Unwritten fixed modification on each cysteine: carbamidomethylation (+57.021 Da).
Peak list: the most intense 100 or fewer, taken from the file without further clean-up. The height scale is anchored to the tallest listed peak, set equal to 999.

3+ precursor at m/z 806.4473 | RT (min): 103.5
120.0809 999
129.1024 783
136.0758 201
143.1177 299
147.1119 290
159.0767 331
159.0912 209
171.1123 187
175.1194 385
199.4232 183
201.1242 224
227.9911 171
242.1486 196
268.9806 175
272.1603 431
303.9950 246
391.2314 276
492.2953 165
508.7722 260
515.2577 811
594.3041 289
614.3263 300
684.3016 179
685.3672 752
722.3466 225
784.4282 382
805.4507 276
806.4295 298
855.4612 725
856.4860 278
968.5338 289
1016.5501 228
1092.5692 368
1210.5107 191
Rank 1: AVLAHVDVQTLSSQLAVAVGPGER
Posterior probability: 0.90
Identified fragments:
m/z 175.1194: y1
m/z 515.2577: y5
m/z 614.3263: y6
m/z 685.3672: y7
m/z 784.4282: y8
m/z 855.4612: y9
m/z 968.5338: y10
m/z 856.4860: y17 2+
m/z 171.1123: b2
m/z 492.2953: b5
m/z 1016.5501: b10-H2O
m/z 508.7722: b10-H2O 2+
m/z 143.1177: a2
m/z 201.1242: internal-LS
m/z 242.1486: internal-QL

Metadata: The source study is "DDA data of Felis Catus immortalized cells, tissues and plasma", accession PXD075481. The sample under study is from Felis catus. Tissue homogenized in 8 M urea, reduced (TCEP), alkylated (iodoacetamide), trypsin digested, C18 cleaned; nanoLC DDA on Q Exactive HF, mostly 4 h gradients, three replicate runs per tissue. Sample details: material: brain tissue; health: healthy. Peptides were produced with trypsin as the protease. Recorded with HCD fragmentation (instrument: Q Exactive HF).